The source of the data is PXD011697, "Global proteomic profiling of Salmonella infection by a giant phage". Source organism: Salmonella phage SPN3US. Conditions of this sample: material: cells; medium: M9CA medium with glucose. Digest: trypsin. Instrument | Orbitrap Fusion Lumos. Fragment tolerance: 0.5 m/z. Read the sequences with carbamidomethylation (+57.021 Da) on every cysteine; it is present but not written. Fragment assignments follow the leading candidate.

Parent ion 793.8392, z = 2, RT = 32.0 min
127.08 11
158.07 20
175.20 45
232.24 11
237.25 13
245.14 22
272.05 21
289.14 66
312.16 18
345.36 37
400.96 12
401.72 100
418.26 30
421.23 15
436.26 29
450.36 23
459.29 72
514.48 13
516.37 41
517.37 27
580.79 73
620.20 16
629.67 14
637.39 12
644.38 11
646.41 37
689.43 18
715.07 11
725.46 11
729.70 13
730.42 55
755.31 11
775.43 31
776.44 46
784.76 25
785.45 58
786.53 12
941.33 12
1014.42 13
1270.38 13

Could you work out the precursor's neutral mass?
Using (m/z − 1.00728) × 2, the mass is 1585.664 Da.

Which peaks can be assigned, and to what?
y(1)-NH3: 158.07
y(1): 175.20
y(2): 232.24
y(3): 289.14
b(3): 312.16
y(7)++: 401.72
y(4): 418.26
y(8)-H2O++: 450.36
y(8)++: 459.29
y(9)++: 516.37
y(5): 517.37
y(10)++: 580.79
y(6): 646.41
parent-H2O++: 784.76
b(8): 941.33

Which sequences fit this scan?
(pyro)-QAEDENDREVEGGR
Confidence in the match: firm, 99%

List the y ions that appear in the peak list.
y1, y2, y3, y4, y5, y6, y7, y8, y9 and y10.